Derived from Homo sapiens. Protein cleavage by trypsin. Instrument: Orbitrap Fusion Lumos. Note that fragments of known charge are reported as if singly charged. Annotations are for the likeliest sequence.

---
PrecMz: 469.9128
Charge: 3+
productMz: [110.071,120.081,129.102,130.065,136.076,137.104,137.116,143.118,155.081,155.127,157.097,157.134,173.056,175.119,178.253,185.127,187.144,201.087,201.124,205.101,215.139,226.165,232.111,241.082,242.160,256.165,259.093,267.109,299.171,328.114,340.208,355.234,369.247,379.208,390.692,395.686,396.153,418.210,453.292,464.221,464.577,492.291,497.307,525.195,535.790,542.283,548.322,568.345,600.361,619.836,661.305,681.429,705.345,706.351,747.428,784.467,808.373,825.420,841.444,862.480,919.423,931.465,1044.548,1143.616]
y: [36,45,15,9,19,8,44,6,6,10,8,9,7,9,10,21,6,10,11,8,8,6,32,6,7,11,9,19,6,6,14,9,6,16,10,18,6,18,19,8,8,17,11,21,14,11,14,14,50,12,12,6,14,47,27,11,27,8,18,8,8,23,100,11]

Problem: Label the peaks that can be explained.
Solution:
- 110.071: immonium H
- 120.081: immonium F
- 137.116: y1-H2O
- 155.127: y1
- 226.165: y2
- 267.109: b2
- 299.171: internal LNA
- 340.208: y3
- 395.686: b6-H2O(2+)
- 396.153: b3
- 453.292: y4
- 525.195: b4
- 600.361: y5
- 661.305: b5
- 747.428: y6
- 808.373: b6

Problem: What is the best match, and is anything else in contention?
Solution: HEEEK(+8)FFLNAK(+8) (0.99)

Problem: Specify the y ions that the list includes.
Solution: y1, y2, y3, y4, y5 and y6.

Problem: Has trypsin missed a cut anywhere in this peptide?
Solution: Missed sites: 0.

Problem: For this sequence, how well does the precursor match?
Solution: The mass error is 0.0 ppm, as the calculated m/z is 469.9128.

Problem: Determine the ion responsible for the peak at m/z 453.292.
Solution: Peak at m/z 453.292, assigned y4: the last 4 residues (LNAK), charge 1+.